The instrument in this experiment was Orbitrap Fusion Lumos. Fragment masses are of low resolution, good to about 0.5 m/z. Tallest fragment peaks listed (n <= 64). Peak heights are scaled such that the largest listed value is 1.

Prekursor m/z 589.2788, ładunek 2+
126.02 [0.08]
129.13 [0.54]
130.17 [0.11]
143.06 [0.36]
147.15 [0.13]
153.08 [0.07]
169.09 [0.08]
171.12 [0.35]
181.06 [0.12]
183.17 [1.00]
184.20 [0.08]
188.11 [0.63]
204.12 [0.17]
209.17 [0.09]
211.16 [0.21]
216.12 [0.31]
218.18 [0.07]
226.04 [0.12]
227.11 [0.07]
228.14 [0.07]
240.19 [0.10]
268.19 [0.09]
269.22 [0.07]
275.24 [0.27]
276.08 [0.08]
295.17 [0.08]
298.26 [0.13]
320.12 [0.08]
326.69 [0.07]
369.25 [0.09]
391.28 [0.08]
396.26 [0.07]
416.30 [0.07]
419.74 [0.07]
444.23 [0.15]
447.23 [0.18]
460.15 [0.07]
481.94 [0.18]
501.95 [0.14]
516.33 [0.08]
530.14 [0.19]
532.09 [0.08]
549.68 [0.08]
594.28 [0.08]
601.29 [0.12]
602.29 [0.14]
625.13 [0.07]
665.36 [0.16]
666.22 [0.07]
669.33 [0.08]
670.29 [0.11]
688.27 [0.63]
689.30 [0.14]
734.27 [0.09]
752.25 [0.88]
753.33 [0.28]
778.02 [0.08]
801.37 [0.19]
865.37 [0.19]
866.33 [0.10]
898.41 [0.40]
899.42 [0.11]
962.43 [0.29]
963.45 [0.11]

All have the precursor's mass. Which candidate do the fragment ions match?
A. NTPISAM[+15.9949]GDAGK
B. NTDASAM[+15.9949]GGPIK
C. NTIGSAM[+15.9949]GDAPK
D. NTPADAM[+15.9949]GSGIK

Option A.

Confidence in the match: confident, 99%
Fragment annotation: 147.15 is y_1 | 204.12 is y_2 | 275.24 is y_3 | 447.23 is y_5 | 594.28 is y_6 | 665.36 is y_7 | 752.25 is y_8 | 865.37 is y_9 | 962.43 is y_10 | 481.94 is y_10++ | 216.12 is b_2 | 129.13 is y_1-H2O | 734.27 is y_8-H2O | 295.17 is b_3-H2O | 188.11 is a_2 | 666.22 is y_7 M+1 | 753.33 is y_8 M+1 | 866.33 is y_9 M+1 | 963.45 is y_10 M+1